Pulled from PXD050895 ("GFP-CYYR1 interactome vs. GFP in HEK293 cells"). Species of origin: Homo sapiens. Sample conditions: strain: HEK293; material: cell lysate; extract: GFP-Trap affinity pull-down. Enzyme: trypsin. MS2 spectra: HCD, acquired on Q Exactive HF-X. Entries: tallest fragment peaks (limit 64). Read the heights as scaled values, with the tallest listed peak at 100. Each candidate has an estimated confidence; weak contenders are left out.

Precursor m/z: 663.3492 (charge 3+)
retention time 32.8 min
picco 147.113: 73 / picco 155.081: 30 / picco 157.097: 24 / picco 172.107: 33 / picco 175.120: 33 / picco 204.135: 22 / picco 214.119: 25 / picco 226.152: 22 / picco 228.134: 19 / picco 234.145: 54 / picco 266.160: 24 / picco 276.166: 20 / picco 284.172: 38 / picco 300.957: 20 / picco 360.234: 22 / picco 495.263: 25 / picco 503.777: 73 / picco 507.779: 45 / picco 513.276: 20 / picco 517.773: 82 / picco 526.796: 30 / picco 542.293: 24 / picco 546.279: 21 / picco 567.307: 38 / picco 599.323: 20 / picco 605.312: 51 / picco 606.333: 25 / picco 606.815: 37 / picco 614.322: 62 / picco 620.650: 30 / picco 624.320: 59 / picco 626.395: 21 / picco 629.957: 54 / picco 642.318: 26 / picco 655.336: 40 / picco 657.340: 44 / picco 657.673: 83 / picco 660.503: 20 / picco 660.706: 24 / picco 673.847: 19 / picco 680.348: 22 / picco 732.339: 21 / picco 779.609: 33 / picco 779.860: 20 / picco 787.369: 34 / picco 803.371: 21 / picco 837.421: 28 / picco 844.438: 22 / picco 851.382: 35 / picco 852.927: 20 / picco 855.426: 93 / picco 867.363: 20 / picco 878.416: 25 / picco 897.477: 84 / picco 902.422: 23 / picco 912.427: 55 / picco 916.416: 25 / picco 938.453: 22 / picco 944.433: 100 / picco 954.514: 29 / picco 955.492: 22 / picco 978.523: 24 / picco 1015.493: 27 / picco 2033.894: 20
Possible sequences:
1. GDRILEVNHVNVEGATHK: highly likely, 90%
Chemical formula: C84H138N28O28; Theoretical neutral mass: 1987.0235 Da; Error: +1.1 ppm; Matched intensity: 36%; Backbone bonds with an ion: 8 of 17; Protein match: Sorting nexin-27 (SNX27, Q96L92); Protein's organism: Homo sapiens
Annotated peaks: 147.113 y1+ | 284.172 y2+ | 513.276 y5+ | 642.318 y6+ | 855.426 y8+ | 954.514 y9+ | 546.279 y10++ | 897.477 b8+ | 517.773 b9++ | 567.307 b10++ | 624.320 b11++ | 852.927 b16++ | 266.160 y2-H2O+ | 495.263 y5-H2O+ | 837.421 y8-H2O+ | 844.438 b16-NH3++ | 657.340 prec-H2O+++ | 657.673 prec-NH3+++